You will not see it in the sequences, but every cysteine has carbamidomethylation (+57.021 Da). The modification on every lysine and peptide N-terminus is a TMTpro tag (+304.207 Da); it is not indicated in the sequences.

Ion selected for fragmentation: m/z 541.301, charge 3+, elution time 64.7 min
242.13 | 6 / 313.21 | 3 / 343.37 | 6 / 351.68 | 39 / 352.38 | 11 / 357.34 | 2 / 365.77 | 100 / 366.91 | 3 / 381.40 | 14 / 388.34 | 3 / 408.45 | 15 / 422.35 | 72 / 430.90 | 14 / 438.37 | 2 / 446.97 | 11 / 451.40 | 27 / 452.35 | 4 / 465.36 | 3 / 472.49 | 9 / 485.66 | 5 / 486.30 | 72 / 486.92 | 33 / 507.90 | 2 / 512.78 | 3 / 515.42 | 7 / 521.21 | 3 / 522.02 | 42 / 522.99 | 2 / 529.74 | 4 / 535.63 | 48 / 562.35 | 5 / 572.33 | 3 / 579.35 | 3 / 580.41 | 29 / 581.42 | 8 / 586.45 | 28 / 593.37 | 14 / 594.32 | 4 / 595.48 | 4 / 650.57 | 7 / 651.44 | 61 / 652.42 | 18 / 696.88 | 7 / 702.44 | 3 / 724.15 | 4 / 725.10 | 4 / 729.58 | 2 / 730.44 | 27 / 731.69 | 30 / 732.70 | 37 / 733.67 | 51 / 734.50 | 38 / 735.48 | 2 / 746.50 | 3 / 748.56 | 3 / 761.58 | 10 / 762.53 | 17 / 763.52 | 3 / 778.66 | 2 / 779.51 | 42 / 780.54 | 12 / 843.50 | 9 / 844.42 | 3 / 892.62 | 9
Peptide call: CQHLQAEK
Assignment confidence: near certain
Explained intensity: 65%; Bonds covered: 7 of 7; Precursor neutral mass: 1620.881 Da
Matched peaks:
365.77	b3++
422.35	b4++
486.30	b5++
651.44	y3
535.63	parent-H2O+++
779.51	y4
522.02	b6++
580.41	y2
586.45	b7++
730.44	b3
451.40	y1
652.42	y3 iso1
762.53	y4-NH3
381.40	y4-H2O++
593.37	b2
780.54	y4 iso1
446.97	y5++
843.50	b4
892.62	y5
581.42	y2 iso1
515.42	y6++
452.35	y1 iso1
594.32	b2 iso1
844.42	b4 iso1
763.52	y4-NH3 iso1
579.35	y7++
465.36	b1
702.44	a3

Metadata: Sample origin: Homo sapiens. Experimental condition: strain: HEK293A; material: cells; extract: streptavidin pulldown of biotinylated proteins; multiplexed conditions: Galphaq(Q209L)-TurboID, Galphaq(wild type)-TurboID, TurboID-CaaX control. Proteins were cut into peptides with trypsin. The peptide ions were fragmented by CID; the mass spectrometer was Orbitrap Fusion. Fragment tolerance: 0.5 m/z.